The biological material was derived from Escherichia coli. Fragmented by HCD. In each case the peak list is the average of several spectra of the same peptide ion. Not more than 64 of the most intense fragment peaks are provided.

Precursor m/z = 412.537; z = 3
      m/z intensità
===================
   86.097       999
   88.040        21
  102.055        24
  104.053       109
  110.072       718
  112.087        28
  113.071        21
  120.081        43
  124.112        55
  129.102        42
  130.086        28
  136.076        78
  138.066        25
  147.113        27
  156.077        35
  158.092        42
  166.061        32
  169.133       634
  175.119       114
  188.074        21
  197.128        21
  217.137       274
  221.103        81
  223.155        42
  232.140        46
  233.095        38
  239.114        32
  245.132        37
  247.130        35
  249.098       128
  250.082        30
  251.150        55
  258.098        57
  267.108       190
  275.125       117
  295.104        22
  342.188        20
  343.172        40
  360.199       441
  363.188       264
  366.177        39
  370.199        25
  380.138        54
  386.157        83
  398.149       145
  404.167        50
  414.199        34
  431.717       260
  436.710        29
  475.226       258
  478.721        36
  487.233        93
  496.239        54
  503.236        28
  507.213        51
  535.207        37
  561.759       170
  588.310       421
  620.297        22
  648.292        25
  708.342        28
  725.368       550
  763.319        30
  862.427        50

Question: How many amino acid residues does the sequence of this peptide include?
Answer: Its length is 10 residues.

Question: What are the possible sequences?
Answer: LMEHHLDQGR (confidence 99%)

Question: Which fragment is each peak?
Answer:
y(1)	175.119
y(2)	232.140
y(3)	360.199
y(4)	475.226
y(5)	588.310
y(6)	725.368
y(6)++	363.188
y(7)	862.427
y(7)++	431.717
y(8)++	496.239
y(9)++	561.759
b(2)	245.132
b(5)	648.292
y(1)-NH3	158.092
y(3)-H2O	342.188
y(3)-NH3	343.172
y(6)-NH3	708.342
y(8)-H2O++	487.233
a(2)	217.137
a(5)	620.297
int HL-CO	223.155
int EH-CO	239.114
int HH-CO	247.130
int EH-H2O	249.098
int HL	251.150
int EH	267.108
int HH	275.125
int HLD	366.177
int MEH-H2O	380.138
int EHH-H2O	386.157
int MEH	398.149
int EHH	404.167
int LDQG	414.199
int HHLD	503.236
int MEHH	535.207
imm(L/I)	86.097
imm(D)	88.040
imm(E)	102.055
imm(M)	104.053
imm(H)	110.072
imm(R-NH3)	112.087

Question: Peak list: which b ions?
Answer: b2 and b5.

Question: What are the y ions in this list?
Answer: y1, y2, y3, y4, y5, y6, y7, y8 and y9.

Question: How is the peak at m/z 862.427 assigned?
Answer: m/z 862.427, ion y(7), the last 7 residues (HHLDQGR), charge 1+.